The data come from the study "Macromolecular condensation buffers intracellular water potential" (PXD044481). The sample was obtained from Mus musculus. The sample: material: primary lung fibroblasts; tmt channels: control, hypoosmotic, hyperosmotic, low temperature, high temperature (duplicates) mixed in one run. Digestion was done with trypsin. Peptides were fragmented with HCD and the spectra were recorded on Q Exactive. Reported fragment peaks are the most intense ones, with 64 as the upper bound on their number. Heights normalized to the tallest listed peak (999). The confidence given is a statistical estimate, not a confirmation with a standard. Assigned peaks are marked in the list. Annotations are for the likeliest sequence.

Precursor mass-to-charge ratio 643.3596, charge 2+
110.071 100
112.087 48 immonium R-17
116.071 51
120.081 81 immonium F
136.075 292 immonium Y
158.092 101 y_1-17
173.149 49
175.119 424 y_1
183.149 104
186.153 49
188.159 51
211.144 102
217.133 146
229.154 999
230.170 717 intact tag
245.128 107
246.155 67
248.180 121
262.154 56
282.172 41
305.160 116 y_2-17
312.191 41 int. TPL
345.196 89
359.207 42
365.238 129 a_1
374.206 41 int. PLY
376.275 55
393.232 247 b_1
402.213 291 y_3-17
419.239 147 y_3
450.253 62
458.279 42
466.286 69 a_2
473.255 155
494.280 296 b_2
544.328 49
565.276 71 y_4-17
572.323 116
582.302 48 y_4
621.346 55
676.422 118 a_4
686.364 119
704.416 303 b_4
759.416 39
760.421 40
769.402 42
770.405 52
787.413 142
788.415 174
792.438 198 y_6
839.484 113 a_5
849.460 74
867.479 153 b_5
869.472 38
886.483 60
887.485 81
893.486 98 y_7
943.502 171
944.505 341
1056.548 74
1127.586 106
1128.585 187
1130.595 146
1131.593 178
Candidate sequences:
1. [TMT6plex]-YTPLYPFR 0.99
Modifications: a TMT 6/10/11-plex tag on the N-terminus
Mass error: -1.8 ppm
Intensity explained: 46%
Backbone bonds with an ion: 5 of 7
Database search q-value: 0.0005
Taxon: Mus musculus